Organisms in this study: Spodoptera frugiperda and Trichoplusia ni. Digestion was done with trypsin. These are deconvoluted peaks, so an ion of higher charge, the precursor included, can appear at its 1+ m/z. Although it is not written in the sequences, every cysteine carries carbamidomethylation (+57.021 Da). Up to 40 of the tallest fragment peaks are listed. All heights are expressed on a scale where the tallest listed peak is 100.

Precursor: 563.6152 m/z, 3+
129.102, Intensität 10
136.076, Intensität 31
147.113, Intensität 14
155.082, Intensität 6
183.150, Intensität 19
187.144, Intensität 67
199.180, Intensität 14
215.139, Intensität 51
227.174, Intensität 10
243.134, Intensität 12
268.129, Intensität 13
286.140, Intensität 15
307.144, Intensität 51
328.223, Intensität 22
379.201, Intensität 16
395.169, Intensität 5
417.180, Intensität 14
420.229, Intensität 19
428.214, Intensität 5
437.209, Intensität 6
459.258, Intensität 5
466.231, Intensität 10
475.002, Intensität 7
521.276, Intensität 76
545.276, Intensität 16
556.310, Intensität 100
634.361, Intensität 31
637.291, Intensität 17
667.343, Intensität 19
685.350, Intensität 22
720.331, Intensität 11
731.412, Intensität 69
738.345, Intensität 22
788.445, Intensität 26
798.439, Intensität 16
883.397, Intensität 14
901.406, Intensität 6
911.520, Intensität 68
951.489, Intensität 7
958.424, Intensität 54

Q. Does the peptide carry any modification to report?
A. No, none to report.

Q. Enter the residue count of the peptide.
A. It has 14 residues.

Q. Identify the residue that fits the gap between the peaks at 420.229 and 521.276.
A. Taking the difference yields 101.047, in agreement with threonine (T), residue mass 101.048.

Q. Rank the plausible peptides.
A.
- LEQHETYGPITICK	99%

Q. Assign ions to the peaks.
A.
y4+	521.28
y6+	731.41
b8+	958.42
a2+	215.14
y2+	307.14
y5+	634.36
imm(Y)	136.08
b6+	738.35
int ITI	328.22
y3+	420.23
b5+	637.29
y1+	147.11
b7-H2O+	883.40
b2+	243.13
b6-H2O+	720.33
y1-H2O+	129.10
y8+	951.49
b7+	901.41
int GP	155.08
int EQH	395.17

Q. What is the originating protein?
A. Double-strand-break repair protein rad21 homolog isoform X1 (LOC113505782, A0A7E5WU87, Trichoplusia ni), residues 909 to 922.

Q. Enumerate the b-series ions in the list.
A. b2, b5, b6, b7 and b8.

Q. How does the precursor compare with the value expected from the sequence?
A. Since the calculated m/z is 563.6153, the error works out to -0.1 ppm.